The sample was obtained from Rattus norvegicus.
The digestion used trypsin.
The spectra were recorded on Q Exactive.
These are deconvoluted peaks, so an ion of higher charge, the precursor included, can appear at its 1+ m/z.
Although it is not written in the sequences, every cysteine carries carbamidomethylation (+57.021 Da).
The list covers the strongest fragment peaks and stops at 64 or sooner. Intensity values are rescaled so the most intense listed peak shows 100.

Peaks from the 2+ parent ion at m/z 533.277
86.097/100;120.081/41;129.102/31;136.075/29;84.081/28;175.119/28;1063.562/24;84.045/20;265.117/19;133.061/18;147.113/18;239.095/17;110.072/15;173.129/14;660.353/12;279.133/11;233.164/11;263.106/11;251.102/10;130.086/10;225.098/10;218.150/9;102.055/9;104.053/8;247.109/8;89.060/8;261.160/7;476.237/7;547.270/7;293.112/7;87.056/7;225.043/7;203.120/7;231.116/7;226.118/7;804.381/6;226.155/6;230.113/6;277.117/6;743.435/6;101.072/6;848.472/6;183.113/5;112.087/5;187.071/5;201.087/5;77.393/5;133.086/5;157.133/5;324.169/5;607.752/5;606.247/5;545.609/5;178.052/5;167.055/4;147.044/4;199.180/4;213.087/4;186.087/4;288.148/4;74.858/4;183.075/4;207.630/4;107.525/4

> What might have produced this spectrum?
{"EYILAEEAK": "confident"}

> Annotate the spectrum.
[(84.045, "imm(E-18)"), (84.081, "imm(K-17)"), (86.097, "imm(L/I)"), (102.055, "a1"), (129.102, "y1-18"), (130.086, "y1-17"), (136.075, "imm(Y)"), (147.113, "y1"), (218.150, "y2"), (265.117, "a2"), (293.112, "b2"), (476.237, "y4"), (547.270, "y5"), (660.353, "y6")]

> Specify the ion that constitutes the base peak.
It is imm(L/I) at m/z 86.097: the immonium ion of leucine or isoleucine.